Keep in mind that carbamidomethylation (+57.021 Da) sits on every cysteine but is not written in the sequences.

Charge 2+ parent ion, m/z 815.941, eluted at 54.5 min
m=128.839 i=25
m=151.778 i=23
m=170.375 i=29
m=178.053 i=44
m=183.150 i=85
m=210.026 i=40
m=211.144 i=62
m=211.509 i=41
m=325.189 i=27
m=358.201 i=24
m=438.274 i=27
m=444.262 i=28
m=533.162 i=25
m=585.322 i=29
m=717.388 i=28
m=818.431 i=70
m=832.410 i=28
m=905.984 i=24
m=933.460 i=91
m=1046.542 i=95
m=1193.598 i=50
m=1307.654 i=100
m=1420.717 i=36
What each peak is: 717.388 (y7), 818.431 (y8 +T), 933.460 (y9 +D), 1046.542 (y10 +L), 1193.598 (y11 +F), 1307.654 (y12 +N), 1420.717 (y13 +I), 211.144 (b2 +LP), 438.274 (b4 +IN), 183.150 (a2)
Likeliest peptide: LPINFLDTSATSPVR
Posterior probability: 99%
Formula: C73H119N19O23; Calculated mass: 1629.8726 Da; Matched intensity: 62%; Backbone bonds with an ion: 7 of 14; Order taken from the database: L1-P2, S9-R15

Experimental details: The proteins underwent trypsin digestion. Instrument used: Q Exactive. Fragmentation used: HCD.